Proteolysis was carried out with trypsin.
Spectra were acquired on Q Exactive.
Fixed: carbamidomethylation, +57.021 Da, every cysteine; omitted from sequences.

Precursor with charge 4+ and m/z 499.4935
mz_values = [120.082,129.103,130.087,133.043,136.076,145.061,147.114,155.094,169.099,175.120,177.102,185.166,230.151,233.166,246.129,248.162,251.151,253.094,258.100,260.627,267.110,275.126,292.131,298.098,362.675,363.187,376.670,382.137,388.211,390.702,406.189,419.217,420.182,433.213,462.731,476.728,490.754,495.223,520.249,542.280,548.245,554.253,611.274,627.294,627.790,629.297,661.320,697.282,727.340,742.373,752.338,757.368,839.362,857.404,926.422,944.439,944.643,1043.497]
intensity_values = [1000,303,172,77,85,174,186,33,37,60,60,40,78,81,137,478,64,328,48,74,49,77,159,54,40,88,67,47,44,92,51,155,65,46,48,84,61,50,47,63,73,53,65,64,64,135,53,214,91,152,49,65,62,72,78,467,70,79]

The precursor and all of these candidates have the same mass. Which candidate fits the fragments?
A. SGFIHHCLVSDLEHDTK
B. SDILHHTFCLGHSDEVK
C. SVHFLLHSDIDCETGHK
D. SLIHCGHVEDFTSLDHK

Answer: A, SGFIHHCLVSDLEHDTK.

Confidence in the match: 99%
Peak identities:
* 147.114 = y1+
* 248.162 = y2+
* 363.187 = y3+
* 629.297 = y5+
* 742.373 = y6+
* 857.404 = y7+
* 944.439 = y8+
* 1043.497 = y9+
* 727.340 = y12++
* 145.061 = b2+
* 292.131 = b3+
* 542.280 = b5+
* 839.362 = b7+
* 420.182 = b7++
* 476.728 = b8++
* 627.294 = b11++
* 129.103 = y1-H2O+
* 130.087 = y1-NH3+
* 230.151 = y2-H2O+
* 611.274 = y5-H2O+
* 926.422 = y8-H2O+
* 661.320 = b6-H2O+
* 251.151 = int(IH)
* 253.094 = int(HD)
* 267.110 = int(EH)
* 275.126 = int(HH)
* 298.098 = int(HC)
* 382.137 = int(EHD)
* 388.211 = int(IHH)
* 495.223 = int(DLEH)
* 548.245 = int(IHHC)
* 120.082 = Imm-F
* 133.043 = Imm-C(cam)
* 627.790 = b11++ M+1